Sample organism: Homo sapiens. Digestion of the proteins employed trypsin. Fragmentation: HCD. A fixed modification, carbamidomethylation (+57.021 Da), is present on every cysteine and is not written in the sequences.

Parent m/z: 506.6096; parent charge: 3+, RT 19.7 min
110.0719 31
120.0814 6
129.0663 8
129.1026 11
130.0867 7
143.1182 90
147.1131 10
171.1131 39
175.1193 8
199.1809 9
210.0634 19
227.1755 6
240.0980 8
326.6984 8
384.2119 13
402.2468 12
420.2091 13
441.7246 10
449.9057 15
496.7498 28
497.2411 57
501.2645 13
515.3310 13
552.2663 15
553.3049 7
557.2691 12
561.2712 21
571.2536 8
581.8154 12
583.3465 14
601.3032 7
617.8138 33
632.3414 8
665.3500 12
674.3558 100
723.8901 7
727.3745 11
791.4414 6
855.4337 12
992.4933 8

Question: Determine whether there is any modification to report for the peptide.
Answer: Modifications to report: none.

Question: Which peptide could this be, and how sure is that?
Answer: {"AVLLEHQAVHTGDK": "99%"}

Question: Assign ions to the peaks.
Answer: 147.1131 (y1), 420.2091 (y4), 557.2691 (y5), 727.3745 (y7), 855.4337 (y8), 992.4933 (y9), 496.7498 (y9(2+)), 561.2712 (y10(2+)), 617.8138 (y11(2+)), 674.3558 (y12(2+)), 449.9057 (y12(3+)), 723.8901 (y13(2+)), 171.1131 (b2), 791.4414 (b7), 129.1026 (y1-H2O), 130.0867 (y1-NH3), 552.2663 (y10-H2O(2+)), 665.3500 (y12-H2O(2+)), 143.1182 (a2), 199.1809 (internal LL-CO), 227.1755 (internal LL), 110.0719 (imm. H)